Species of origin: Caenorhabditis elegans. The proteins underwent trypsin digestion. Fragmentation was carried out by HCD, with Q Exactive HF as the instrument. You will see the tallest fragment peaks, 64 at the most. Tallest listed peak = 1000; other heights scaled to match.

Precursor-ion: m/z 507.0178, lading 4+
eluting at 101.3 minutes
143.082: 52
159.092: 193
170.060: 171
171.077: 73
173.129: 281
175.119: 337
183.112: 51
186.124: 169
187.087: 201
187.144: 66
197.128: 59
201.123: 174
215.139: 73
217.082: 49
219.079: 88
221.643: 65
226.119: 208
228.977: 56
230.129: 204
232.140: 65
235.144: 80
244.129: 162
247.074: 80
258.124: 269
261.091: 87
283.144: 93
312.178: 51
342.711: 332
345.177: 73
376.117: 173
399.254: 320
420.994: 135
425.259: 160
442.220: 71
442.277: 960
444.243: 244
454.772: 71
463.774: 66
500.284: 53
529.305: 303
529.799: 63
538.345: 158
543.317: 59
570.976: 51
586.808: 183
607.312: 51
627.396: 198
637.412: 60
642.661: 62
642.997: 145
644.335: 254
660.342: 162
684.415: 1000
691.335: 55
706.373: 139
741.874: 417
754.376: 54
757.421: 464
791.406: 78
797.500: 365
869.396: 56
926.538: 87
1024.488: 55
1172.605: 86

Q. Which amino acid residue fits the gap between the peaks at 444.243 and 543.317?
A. Between the peaks lies a gap of 99.074, matching valine (V), for which the residue mass is 99.068.

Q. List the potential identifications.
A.
1. VTDKVYFDMEIGGKPIGR, 99%

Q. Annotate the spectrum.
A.
a2: 173.129
y1: 175.119
b2-H2O: 183.112
internal GK: 186.124
b2: 201.123
internal TD: 217.082
internal DM-CO: 219.079
y4 2+: 221.643
y2: 232.140
internal DK: 244.129
internal DM: 247.074
internal ME: 261.091
y7 2+: 342.711
b6-NH3 2+: 345.177
internal DME: 376.117
y8 2+: 399.254
y4: 442.277
b4: 444.243
y9-H2O 2+: 454.772
y9 2+: 463.774
y10 2+: 529.305
b5: 543.317
y11 2+: 586.808
y6: 627.396
y17 3+: 642.661
y12 2+: 660.342
y7: 684.415
b6: 706.373
y13 2+: 741.874
y14 2+: 791.406
y8: 797.500
y9: 926.538
y11: 1172.605